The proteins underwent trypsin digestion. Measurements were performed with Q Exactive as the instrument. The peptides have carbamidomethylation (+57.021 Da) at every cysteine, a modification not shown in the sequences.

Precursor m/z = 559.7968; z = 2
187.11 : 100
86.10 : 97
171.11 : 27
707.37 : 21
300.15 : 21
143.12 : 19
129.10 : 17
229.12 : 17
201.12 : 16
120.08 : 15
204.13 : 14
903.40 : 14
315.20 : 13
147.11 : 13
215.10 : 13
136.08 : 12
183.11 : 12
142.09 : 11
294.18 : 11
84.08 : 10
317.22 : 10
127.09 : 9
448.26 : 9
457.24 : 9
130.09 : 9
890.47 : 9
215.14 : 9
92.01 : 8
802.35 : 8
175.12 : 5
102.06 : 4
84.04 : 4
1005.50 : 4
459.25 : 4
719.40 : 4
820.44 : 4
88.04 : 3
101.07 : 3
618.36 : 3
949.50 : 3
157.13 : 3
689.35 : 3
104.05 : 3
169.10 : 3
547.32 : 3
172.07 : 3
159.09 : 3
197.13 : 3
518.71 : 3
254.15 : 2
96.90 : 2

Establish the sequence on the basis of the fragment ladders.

A precursor at m/z 559.7968 with charge 2+ means a neutral mass of 1117.579 Da.

y series read C-terminus first; origin at water plus a proton (19.018):
y1 147.11: +128.09 = K
y2 204.13: +57.02 = G
y3 317.22: +113.09 = L/I
y4 448.26: +131.04 = M
y5 547.32: +99.06 = V
y6 618.36: +71.04 = A
y7 719.40: +101.04 = T
y9 890.47: +171.07 = possibly G + N
y10 1005.50: +115.03 = D
Delta (MH+ - last y): 113.09 = L/I

Reading, N- to C-terminus: LD{171.07}TAVMLGK (unresolved stretches are given as masses). L is written for L/I.

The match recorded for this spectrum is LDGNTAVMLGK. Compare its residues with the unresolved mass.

GN weighs 171.064, for the gap of 171.07.
The peptide's calculated mass is 1117.580 Da.

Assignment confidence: very high, 99%
Peak assignments:
m/z 147.11: y1
m/z 204.13: y2
m/z 317.22: y3
m/z 448.26: y4
m/z 547.32: y5
m/z 618.36: y6
m/z 719.40: y7
m/z 890.47: y9
m/z 1005.50: y10
m/z 229.12: b2
m/z 129.10: y1-H2O
m/z 130.09: y1-NH3
m/z 187.11: y2-NH3
m/z 201.12: a2
m/z 143.12: int. AV-CO
m/z 171.11: int. AV
m/z 172.07: int. GN
m/z 84.08: immonium K-NH3
m/z 86.10: immonium L/I
m/z 88.04: immonium D
m/z 104.05: immonium M